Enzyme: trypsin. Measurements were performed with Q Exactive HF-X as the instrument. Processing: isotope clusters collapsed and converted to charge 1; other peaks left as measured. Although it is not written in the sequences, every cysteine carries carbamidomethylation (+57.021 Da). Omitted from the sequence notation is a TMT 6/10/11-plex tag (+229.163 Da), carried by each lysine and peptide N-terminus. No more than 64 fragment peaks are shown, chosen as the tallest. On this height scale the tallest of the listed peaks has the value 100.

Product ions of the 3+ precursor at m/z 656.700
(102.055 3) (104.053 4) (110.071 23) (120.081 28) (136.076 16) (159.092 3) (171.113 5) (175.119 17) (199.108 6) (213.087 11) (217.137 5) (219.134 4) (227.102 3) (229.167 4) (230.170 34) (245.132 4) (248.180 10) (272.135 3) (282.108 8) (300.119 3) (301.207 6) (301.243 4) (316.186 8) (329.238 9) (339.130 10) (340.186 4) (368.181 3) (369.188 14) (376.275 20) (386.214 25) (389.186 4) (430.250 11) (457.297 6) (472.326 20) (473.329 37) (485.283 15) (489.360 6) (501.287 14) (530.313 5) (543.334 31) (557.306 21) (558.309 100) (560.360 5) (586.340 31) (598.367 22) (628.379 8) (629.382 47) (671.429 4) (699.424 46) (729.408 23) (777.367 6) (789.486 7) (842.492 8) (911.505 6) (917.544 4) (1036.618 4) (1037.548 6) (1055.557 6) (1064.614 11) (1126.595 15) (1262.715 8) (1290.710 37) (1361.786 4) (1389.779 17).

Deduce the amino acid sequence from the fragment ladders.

Charge 3+ and m/z 656.700 put the neutral mass of the precursor at 1967.078 Da.

In the y series, reading runs from the C-terminus and begins at water plus a proton (19.018):
y1 175.119: +156.101 = R
y3 386.214: +211.095 = a gap that fits N + P (order open)
y4 485.283: +99.069 = V
y5 598.367: +113.084 = L/I
y6 729.408: +131.041 = M
y7 842.492: +113.084 = L/I
Delta mass, final y ion to intact peptide (MH+): 1125.59 = a gap of unknown composition

b ladder, read from the N-terminal end, beginning with a proton (1.007):
b1 329.238: +328.231 = V with the terminal +229.16
b2 457.297: +128.059 = Q
b3 586.340: +129.043 = E
b4 699.424: +113.084 = L/I
b6 911.505: +212.081 = a gap that fits D + P (order open)
b8 1055.557: +144.052 = a gap that fits G + S (order open)
b9 1126.595: +71.038 = A

That gives VQEL[gap 212.081][gap 144.052]ALMLV[gap 211.095]R; these steps do not settle the rest. I and L are not distinguished.

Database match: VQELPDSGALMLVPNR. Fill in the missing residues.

212.081 = PD (calculated 212.080)
144.052 = SG (calculated 144.053)
211.095 = PN (calculated 211.096)
The peptide's calculated mass is 1967.071 Da.

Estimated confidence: high, 99%
Explained peaks: 102.06 is imm E, 104.05 is imm M, 175.12 is y1+, 230.17 is intact tag, 272.14 is y2-NH3+, 282.11 is int PDS-H2O, 300.12 is int PDS, 301.24 is a1+, 329.24 is b1+, 340.19 is int ELP, 369.19 is y3-NH3+, 386.21 is y3+, 457.30 is b2+, 485.28 is y4+, 586.34 is b3+, 598.37 is y5+, 671.43 is a4+, 699.42 is b4+, 729.41 is y6+, 842.49 is y7+, 911.51 is b6+, 1037.55 is b8-H2O+, 1055.56 is b8+, 1126.60 is b9+